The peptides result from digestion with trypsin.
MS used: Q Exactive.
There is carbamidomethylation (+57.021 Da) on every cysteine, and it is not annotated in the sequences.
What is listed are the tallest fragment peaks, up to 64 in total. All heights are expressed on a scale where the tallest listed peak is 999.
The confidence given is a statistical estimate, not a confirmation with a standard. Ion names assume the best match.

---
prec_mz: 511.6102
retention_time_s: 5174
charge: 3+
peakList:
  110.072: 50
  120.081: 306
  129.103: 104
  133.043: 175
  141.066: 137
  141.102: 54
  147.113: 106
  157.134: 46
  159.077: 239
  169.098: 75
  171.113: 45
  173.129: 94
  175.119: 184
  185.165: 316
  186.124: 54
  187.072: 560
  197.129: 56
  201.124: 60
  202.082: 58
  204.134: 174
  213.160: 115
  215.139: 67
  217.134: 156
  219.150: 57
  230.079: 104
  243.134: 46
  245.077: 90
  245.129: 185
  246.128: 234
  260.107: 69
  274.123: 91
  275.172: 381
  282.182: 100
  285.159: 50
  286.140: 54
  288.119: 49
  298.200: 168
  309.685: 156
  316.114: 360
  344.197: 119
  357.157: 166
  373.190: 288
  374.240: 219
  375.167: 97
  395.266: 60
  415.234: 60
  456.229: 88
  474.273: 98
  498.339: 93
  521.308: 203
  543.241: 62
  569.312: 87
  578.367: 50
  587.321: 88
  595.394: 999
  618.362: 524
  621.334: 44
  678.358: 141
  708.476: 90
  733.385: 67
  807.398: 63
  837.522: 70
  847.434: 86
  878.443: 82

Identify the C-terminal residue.
It is lysine (K).

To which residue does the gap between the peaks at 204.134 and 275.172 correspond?
The step is 71.038; alanine (A) has residue mass 71.037 and matches it.

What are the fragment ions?
- 147.113: y1 +K
- 204.134: y2 +G
- 275.172: y3 +A
- 374.240: y4 +V
- 521.308: y5 +F
- 618.362: y6 +P
- 309.685: y6^2+
- 733.385: y7 +D
- 847.434: y8 +N
- 213.160: b2 +LV
- 373.190: b3 +C
- 587.321: b5 +IT
- 129.103: y1-H2O
- 186.124: y2-H2O
- 569.312: b5-H2O
- 185.165: a2
- 344.197: int PFV
- 357.157: int CIT-H2O
- 375.167: int CIT
- 415.234: int PFVA
- 120.081: Imm-F
- 133.043: Imm-C(cam)

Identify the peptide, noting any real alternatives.
- LVCITVNDPFVAGK (0.99)